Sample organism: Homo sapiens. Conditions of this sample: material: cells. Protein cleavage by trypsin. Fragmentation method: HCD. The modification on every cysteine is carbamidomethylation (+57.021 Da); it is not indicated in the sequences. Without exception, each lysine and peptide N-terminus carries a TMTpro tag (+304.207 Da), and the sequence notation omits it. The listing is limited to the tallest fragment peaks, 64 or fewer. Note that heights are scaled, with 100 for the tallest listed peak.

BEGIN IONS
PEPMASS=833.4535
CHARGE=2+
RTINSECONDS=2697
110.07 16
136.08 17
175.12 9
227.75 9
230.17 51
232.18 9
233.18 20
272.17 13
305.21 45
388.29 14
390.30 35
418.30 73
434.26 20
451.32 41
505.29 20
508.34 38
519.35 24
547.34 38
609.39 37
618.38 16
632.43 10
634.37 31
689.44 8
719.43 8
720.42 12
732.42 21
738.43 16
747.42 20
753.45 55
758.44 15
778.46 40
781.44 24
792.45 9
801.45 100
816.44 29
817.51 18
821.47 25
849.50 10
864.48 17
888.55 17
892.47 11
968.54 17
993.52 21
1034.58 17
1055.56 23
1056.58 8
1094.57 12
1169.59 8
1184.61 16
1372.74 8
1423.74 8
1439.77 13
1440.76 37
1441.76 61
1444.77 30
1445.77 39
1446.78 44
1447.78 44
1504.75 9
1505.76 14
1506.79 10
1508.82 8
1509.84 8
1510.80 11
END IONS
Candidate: LESFM[Oxidation]ETGK
Posterior probability: 0.99
Competing matches: n/a
PTMs: oxidation on M5 | Formula: C61[13C]14H122N12[15N]4O23S | Bonds covered: 8 of 8 | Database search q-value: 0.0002 | Protein match: Interferon-inducible double-stranded RNA-dependent protein kinase activator A (PRKRA, O75569) | Organism: Homo sapiens
Peaks accounted for: 801.45 precursor-64^2, 418.30 b1, 753.45 a4, 305.21 whole tag, 451.32 y1, 508.34 y2, 547.34 b2, 609.39 y3, 390.30 a1, 634.37 b3, 821.47 y5-64, 781.44 b4, 519.35 a2, 993.52 b6-64, 864.48 b5-64, 968.54 y6-64, 738.43 y4, 1184.61 y8-64, 1094.57 b7-64, 720.42 y4-18